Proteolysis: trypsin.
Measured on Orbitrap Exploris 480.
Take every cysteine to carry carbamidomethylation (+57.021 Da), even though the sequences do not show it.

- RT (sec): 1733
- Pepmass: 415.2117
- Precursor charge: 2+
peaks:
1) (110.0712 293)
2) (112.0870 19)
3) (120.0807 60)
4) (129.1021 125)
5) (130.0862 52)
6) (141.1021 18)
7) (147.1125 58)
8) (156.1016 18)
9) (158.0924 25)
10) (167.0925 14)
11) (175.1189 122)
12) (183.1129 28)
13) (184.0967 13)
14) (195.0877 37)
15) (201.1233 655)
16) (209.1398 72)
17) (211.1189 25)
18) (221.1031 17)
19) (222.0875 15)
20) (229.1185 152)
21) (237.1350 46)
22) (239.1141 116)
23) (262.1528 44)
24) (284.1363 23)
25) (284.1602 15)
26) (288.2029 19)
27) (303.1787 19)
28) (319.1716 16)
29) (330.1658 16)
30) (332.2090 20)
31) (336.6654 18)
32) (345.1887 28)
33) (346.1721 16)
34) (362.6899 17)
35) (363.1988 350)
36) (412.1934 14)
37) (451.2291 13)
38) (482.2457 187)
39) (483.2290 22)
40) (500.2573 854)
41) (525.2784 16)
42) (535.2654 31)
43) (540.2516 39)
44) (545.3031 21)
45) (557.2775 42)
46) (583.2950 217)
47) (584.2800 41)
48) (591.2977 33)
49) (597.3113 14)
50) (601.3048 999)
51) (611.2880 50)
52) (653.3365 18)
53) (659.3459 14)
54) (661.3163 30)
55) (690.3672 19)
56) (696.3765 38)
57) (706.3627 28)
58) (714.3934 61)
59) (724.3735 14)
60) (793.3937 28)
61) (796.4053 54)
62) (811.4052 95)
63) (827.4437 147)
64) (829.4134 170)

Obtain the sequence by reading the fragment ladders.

Converting the precursor at m/z 415.2117 (2+) to neutral mass gives 828.409 Da.

y-ion ladder, read starting at the C-terminus, from H2O plus a proton (19.018):
y1 175.1189: +156.1011 = R
y2 262.1528: +87.0339 = S
y3 363.1988: +101.0460 = T
y4 500.2573: +137.0585 = H
y5 601.3048: +101.0475 = T
y6 714.3934: +113.0886 = L/I
How far from the last y ion to MH+? 115.02 = D

The b ladder begins at 1.007 (a proton) and is read from the N-terminus:
b2 229.1185: +228.1112 = perhaps D + L/I, or E + V, or M + P (order unknown)
b3 330.1658: +101.0473 = T

Spectrum assigned to DLTHTSR (calc. 828.409 Da). The steps do not tell L from I, so the letters chosen there are not shown by the ladders.

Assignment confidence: 99%
Annotated peaks: 601.3048: y(5); 500.2573: y(4); 201.1233: a(2); 363.1988: y(3); 110.0712: immonium H; 583.2950: y(5)-H2O; 482.2457: y(4)-H2O; 829.4134: precursor; 229.1185: b(2); 175.1189: y(1); 239.1141: int TH; 714.3934: y(6); 262.1528: y(2); 584.2800: y(5)-NH3; 696.3765: y(6)-H2O; 345.1887: y(3)-H2O; 158.0924: y(1)-NH3; 211.1189: int TH-CO; 483.2290: y(4)-NH3; 112.0870: immonium R-NH3; 221.1031: int TH-H2O; 346.1721: y(3)-NH3; 330.1658: b(3)